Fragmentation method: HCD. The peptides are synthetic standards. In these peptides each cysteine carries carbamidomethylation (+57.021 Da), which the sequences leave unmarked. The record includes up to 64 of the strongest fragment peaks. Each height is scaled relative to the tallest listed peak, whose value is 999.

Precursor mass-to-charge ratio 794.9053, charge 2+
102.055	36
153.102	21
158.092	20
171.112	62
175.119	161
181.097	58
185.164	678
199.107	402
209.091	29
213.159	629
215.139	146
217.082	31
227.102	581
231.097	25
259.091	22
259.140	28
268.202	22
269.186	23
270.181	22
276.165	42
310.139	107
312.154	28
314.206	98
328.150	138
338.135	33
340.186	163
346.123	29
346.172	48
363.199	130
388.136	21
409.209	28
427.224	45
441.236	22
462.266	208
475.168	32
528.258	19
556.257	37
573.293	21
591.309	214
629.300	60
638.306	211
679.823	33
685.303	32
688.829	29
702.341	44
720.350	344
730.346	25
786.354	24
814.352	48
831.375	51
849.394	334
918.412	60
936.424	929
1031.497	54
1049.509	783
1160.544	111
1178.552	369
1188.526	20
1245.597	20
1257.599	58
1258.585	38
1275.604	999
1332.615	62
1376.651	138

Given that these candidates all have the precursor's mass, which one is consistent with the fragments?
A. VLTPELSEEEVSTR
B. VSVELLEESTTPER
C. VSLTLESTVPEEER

Candidate A. For the b and y ions, the match counts are 16 for A, 1 for B and 1 for C.

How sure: 99%
Ion assignments: {"y1": 175.119, "y2": 276.165, "y3": 363.199, "y4": 462.266, "y5": 591.309, "y6": 720.350, "y7": 849.394, "y8": 936.424, "y9": 1049.509, "y10": 1178.552, "y11": 1275.604, "y11^2+": 638.306, "y12": 1376.651, "y12^2+": 688.829, "b2": 213.159, "b3": 314.206, "y1-NH3": 158.092, "y2-NH3": 259.140, "y3-NH3": 346.172, "y5-H2O": 573.293, "y6-H2O": 702.341, "y7-H2O": 831.375, "y8-H2O": 918.412, "y9-H2O": 1031.497, "y10-H2O": 1160.544, "y11-H2O": 1257.599, "y11-NH3": 1258.585, "y11-H2O^2+": 629.300, "y12-H2O^2+": 679.823, "a2": 185.164, "int. TP-CO": 171.112, "int. TP-H2O": 181.097, "int. TP": 199.107, "int. PE-H2O": 209.091, "int. LT": 215.139, "int. SE": 217.082, "int. PE": 227.102, "int. EE-CO": 231.097, "int. EE": 259.091, "int. TPE-H2O": 310.139, "int. TPE": 328.150, "int. PEL": 340.186, "int. SEE": 346.123, "int. EEE": 388.136, "int. LTPE": 441.236, "int. SEEE": 475.168, "int. PELSE": 556.257, "int. PELSEE": 685.303, "immonium E": 102.055}